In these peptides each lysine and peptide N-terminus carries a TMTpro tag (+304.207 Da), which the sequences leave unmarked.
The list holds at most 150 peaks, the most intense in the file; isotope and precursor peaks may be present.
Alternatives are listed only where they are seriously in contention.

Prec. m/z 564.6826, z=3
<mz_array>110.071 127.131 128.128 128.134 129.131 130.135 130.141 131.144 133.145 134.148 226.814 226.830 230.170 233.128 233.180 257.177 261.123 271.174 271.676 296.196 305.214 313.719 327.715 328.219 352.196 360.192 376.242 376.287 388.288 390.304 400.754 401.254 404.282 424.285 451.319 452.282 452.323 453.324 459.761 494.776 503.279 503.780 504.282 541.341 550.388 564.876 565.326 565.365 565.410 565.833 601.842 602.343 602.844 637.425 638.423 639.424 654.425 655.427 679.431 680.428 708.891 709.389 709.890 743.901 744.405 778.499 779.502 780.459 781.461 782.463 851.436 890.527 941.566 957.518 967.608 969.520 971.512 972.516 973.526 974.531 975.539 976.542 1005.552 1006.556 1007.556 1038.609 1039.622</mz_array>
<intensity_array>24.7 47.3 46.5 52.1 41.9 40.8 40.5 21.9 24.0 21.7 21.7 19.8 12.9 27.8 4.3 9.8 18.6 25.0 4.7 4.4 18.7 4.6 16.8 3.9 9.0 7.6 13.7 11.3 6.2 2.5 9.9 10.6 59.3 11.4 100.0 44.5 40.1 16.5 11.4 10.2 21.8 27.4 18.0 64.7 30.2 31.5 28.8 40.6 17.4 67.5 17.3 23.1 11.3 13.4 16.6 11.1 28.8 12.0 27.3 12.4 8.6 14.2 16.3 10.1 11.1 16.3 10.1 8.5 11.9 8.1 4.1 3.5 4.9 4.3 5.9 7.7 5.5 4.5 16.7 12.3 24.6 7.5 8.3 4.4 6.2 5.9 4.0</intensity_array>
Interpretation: VHLPYVEVK
Conf.: almost certain
Error: -0.4 ppm
Matched intensity: 56%
Backbone bonds with an ion: 8 of 8
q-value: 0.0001
Organism: Bdellovibrio bacteriovorus
Ions assigned: 110.071 imm. H, 127.131 reporter, 128.128 reporter, 128.134 reporter, 129.131 reporter, 130.135 reporter, 130.141 reporter, 131.144 reporter, 133.145 reporter, 134.148 reporter, 233.128 int PY-CO, 261.123 int PY, 271.174 b2++, 271.676 b2++ 13C, 305.214 whole tag, 327.715 b3++, 328.219 b3++ 13C, 360.192 int PYV, 376.242 b4++, 376.287 a1, 404.282 b1, 451.319 y1, 452.323 y1 13C, 453.324 y1 13C2, 541.341 b2, 550.388 y2, 654.425 b3, 655.427 b3 13C, 679.431 y3, 680.428 y3 13C, 778.499 y4, 779.502 y4 13C, 941.566 y5, 1038.609 y6

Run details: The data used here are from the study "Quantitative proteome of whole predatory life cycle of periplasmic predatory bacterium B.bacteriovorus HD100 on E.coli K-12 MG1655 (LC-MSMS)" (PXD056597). Species of origin: Bdellovibrio bacteriovorus HD100. Experimental condition: strain: HD100 and K-12 MG1655; material: cell pellet; genotype: wild type; medium: Ca/HEPES buffer. The digestion used trypsin. These spectra were measured on Orbitrap Fusion Lumos.